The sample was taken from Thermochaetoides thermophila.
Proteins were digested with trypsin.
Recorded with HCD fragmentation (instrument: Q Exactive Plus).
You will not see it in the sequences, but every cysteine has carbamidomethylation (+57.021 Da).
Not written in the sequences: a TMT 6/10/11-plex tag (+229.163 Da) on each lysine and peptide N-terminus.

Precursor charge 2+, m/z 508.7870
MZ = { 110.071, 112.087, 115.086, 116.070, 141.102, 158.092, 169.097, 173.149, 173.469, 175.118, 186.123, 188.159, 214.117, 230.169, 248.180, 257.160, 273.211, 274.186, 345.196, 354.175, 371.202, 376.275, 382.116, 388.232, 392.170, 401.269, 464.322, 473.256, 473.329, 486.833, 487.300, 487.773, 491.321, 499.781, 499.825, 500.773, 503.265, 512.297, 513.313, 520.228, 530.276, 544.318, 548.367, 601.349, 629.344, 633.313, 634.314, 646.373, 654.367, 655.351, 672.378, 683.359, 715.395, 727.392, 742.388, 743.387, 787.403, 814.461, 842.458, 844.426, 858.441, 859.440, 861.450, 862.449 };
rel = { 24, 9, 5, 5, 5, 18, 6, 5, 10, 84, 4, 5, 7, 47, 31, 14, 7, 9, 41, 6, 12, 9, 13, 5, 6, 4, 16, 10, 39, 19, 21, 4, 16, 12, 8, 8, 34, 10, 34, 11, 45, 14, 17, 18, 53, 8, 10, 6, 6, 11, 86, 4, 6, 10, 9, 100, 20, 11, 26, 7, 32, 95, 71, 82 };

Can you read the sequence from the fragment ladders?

Taking the precursor at m/z 508.7870 with its charge of 2+, we get a neutral mass of 1015.559 Da.

y series, C-terminal end first, starting from the mass of water plus a proton (19.018):
y1 175.118: +156.100 = R
y2 274.186: +99.068 = V
y3 388.232: +114.046 = N
y4 487.300: +99.068 = V
y5 544.318: +57.018 = G
y6 672.378: +128.060 = Q
Delta (MH+ - last y): 344.19 = D with the terminal +229.16

The b-ion series, read from the N-terminus, with a start of 1.007 (one proton):
b1 345.196: +344.189 = D with the terminal +229.16
b2 473.256: +128.060 = Q
b3 530.276: +57.020 = G
b4 629.344: +99.068 = V
b5 743.387: +114.043 = N
b6 842.458: +99.071 = V
Whole peptide (MH+, less water) minus the last b ion: 156.10 = R

The spectrum is assigned to DQGVNVR, calculated mass 1015.561 Da.

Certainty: very high
Interpreted peaks:
* 112.09 = Imm-R-NH3
* 158.09 = y1-NH3
* 175.12 = y1
* 186.12 = int VN-CO
* 214.12 = int VN
* 230.17 = cleaved tag
* 257.16 = y2-NH3
* 274.19 = y2
* 345.20 = b1
* 371.20 = y3-NH3
* 388.23 = y3
* 473.26 = b2
* 487.30 = y4
* 499.78 = prec-H2O 2+
* 530.28 = b3
* 544.32 = y5
* 601.35 = a4
* 629.34 = b4
* 655.35 = y6-NH3
* 672.38 = y6
* 715.40 = a5
* 743.39 = b5
* 814.46 = a6
* 842.46 = b6